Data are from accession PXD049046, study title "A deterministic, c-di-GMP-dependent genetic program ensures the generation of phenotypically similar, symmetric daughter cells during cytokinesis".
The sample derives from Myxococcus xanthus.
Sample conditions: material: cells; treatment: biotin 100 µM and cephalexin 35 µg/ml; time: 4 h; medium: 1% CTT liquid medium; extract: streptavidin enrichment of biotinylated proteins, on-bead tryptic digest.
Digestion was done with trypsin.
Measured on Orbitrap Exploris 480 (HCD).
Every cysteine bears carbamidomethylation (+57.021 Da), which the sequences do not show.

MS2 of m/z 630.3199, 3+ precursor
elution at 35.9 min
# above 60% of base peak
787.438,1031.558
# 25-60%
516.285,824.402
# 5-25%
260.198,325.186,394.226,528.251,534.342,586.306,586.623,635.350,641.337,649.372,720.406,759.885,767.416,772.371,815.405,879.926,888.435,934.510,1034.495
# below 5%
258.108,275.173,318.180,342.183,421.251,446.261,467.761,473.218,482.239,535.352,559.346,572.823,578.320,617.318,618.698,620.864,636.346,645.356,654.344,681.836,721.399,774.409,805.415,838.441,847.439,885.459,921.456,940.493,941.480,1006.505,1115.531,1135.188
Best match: IQEGVESLAGYADIFVR plus a sodium ion in place of a proton (+21.982 Da), site not determined [highly likely, 90%]
Assignments: 421.251: y3; 534.342: y4; 649.372: y5; 325.186: y5 2+; 720.406: y6; 940.493: y8; 681.836: y12 2+; 759.885: y14 2+; 824.402: y15 2+; 888.435: y16 2+; 815.405: y15-H2O 2+; 879.926: y16-NH3 2+